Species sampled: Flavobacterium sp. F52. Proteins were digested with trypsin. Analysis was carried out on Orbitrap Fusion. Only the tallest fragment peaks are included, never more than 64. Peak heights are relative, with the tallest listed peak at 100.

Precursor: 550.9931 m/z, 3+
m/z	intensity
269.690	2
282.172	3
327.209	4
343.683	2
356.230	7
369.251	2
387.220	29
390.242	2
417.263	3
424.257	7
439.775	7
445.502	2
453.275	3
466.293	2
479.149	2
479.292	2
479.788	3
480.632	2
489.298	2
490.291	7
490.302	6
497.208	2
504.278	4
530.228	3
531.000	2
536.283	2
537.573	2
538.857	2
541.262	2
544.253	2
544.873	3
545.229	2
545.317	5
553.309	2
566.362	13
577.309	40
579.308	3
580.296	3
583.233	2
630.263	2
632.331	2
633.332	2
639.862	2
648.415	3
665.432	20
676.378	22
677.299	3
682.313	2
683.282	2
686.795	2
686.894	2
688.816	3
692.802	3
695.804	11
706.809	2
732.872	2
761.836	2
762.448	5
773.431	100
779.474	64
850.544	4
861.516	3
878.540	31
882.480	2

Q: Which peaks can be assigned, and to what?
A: 577.309 -> y5, 676.378 -> y6 +V, 773.431 -> y7 +P, 387.220 -> y7^2+, 356.230 -> b3 +KVQ, 453.275 -> b4 +P, 566.362 -> b5 +L, 665.432 -> b6 +V, 779.474 -> b7 +N, 390.242 -> b7^2+, 878.540 -> b8 +V, 439.775 -> b8^2+, 639.862 -> y12-17^2+, 762.448 -> b7-17, 861.516 -> b8-17, 479.292 -> b9-18^2+, 479.788 -> b9-17^2+, 850.544 -> a8, 545.317 -> precursor-17^3+, 424.257 -> int(PLVN)

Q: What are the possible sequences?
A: KVQPLVNVPVSLAMR
Match confidence: 99%

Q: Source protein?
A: Ferrochelatase (hemH, A0AAC9GJ17, Flavobacterium anhuiense), residues 82 to 96.

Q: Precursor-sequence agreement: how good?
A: The theoretical m/z is 550.9956, which gives an error of -4.6 ppm.